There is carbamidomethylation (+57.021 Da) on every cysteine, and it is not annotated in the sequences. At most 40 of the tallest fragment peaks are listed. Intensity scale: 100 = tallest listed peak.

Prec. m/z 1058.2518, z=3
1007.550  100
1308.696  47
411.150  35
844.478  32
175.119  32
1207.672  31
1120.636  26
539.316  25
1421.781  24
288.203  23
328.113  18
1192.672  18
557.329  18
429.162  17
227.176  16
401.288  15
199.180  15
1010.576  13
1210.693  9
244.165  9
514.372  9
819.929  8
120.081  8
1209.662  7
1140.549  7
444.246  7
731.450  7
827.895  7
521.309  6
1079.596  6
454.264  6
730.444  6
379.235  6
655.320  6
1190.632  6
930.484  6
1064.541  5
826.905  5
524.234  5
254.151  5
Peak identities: 1007.550 y_8, 844.478 y_7, 175.119 y_1, 1207.672 y_10, 1120.636 y_9, 539.316 b_6-H2O, 288.203 y_2, 328.113 PDD internal, 557.329 b_6, 429.162 PDDT internal, 227.176 b_2, 401.288 y_3, 199.180 a_2, 1010.576 b_11, 1210.693 b_13, 514.372 y_4, 454.264 PVSGI internal, 730.444 y_6, 1190.632 y_10-NH3
Candidate sequences:
1. LLASATPVSGISLPDDTLLTSLYNSELILR, confident, 99%
PTMs: none; Matched intensity: 64%; Bond coverage: 13 of 29; Source protein: Cilia- and flagella-associated protein 54 (CFAP54, Q96N23); Position in protein: 2817-2846; Neutral mass: 3171.734 Da; Stretches of unproven order: A3-T6, P7-I11, S12-L13, P14-T20, S25-E26

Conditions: Sample: Homo sapiens. Conditions of this sample: material: ejaculated spermatozoa. Proteolysis was carried out with trypsin. Method used for fragmentation: HCD.